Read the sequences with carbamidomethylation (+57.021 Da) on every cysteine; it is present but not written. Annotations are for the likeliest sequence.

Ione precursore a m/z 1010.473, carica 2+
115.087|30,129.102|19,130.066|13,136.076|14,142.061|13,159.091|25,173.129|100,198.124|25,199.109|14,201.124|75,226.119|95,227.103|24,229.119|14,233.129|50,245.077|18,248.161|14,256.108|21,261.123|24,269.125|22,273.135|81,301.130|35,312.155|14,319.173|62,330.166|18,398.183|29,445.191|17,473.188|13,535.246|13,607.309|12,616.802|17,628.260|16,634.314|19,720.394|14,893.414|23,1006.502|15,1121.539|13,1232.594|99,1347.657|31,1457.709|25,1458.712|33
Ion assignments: y2 +TK (248.161) | y5 +MDL (607.309) | y6 +L (720.394) | y10 (1121.539) | y12 +PE (1347.657) | b2 +TV (201.124) | b3 +E (330.166) | b4 +D (445.191) | y1-H2O (129.102) | y11-H2O (1232.594) | y11-H2O++ (616.802) | b3-H2O (312.155) | a2 (173.129) | int. EDLD (473.188) | int. PESQAD (628.260)
First choice: TVEDLDPESQADLMDLTK [high]
PTMs: none
Formula: C84H138N20O35S
Bond coverage: 8 of 17
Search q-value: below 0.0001
Protein's organism: Neurospora crassa
Precursor neutral mass: 2018.931 Da
Order taken from the database: T1-V2, L5-D6, P7-E8, S9-D12, M14-L16, T17-K18

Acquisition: Source organism: Neurospora crassa. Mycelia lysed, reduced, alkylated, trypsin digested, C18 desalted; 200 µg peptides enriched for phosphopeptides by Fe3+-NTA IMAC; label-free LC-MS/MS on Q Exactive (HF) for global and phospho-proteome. Sample conditions: strain: FGSC 2489; genotype: wild type; medium: Vogel's salts, pre-grown on 2% sucrose; treatment: D-galacturonic acid + L-rhamnose; dose: 1 mM each; time: 2 minute. Proteins were subjected to digestion with trypsin.